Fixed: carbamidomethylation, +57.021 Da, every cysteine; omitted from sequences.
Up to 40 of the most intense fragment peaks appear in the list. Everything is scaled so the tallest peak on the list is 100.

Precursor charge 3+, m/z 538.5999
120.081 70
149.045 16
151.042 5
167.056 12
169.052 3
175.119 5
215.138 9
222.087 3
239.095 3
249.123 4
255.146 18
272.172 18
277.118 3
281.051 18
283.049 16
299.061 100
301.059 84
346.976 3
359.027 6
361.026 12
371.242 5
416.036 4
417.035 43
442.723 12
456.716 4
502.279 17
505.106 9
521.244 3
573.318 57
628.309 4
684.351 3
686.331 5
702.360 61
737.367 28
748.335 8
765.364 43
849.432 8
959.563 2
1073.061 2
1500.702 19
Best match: IEDRNHFEAMVPR
Match confidence: almost certain, 99%
Modified residues: none
Molecular formula: C69H108N22O21S
Organism: Nitrososphaera viennensis
Neutral mass: 1612.778 Da
Fragment matches: immonium F (120.081), y1 (175.119), a2 (215.138), b4-NH3++ (249.123), y2-NH3 (255.146), y2 (272.172), int FE (277.118), y3 (371.242), b7++ (456.716), y4 (502.279), b8++ (521.244), y5 (573.318), b5 (628.309), y6-H2O (684.351), y11++ (686.331), y6 (702.360), a6 (737.367), b6-NH3 (748.335), b6 (765.364), y7 (849.432), y12 (1500.702)

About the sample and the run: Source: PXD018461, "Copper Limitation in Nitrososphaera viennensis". The sample was sourced from Nitrososphaera viennensis EN76. Conditions of this sample: strain: EN76; material: cells; treatment: copper limitation (TETA chelator); time: 13 days; extract: TRIzol protein extract. Enzyme used for proteolysis: trypsin. Instrument: Q Exactive Plus. Processing: isotope clusters collapsed and converted to charge 1; other peaks left as measured.